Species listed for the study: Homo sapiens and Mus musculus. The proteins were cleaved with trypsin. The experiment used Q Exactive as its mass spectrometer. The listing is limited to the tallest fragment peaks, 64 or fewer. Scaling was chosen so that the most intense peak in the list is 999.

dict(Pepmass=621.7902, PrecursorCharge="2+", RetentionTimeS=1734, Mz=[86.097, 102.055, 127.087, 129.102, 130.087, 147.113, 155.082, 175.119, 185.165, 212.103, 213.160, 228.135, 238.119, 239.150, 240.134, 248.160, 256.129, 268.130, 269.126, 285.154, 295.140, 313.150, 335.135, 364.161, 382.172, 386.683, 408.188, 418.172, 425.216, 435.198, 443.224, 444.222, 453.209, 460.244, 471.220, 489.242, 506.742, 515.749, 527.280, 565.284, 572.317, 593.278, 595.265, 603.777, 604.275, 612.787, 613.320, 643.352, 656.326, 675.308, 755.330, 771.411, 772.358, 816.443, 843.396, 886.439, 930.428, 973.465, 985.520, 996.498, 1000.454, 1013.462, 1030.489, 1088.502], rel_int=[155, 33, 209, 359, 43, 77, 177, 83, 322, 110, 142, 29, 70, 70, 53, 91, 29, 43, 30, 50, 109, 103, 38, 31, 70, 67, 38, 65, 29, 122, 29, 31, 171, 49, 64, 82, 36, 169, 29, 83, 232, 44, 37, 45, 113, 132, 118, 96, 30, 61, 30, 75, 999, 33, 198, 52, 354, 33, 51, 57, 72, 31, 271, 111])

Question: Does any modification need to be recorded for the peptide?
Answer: No, nothing to report.

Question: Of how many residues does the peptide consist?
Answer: 13 residues in total.

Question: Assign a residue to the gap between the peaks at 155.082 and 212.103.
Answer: Gap: 57.021 | Match: glycine (G) | Residue mass: 57.021

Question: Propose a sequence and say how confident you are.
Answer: GPGTSAPGEGQER
Reliability: secure, 99%
Lower-ranked matches: nothing close

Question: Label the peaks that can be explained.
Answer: 772.358 [y_7], 930.428 [y_9], 127.087 [a_2], 843.396 [y_8], 155.082 [b_2], 453.209 [b_6-H2O], 612.787 [precursor-H2O++], 1088.502 [y_11], 212.103 [b_3], 295.140 [b_4-H2O], 313.150 [b_4], 175.119 [y_1], 489.242 [y_4], 382.172 [b_5-H2O], 238.119 [internal PGT-H2O], 386.683 [y_7++], 471.220 [b_6], 675.308 [y_6], 285.154 [a_4], 593.278 [y_12++], 102.055 [immonium E], 1013.462 [y_10-H2O], 755.330 [y_7-NH3], 256.129 [internal PGT], 443.224 [a_6]

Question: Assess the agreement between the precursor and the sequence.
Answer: The error is +1.8 ppm, given a calculated m/z of 621.7891.

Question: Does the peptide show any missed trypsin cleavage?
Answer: None.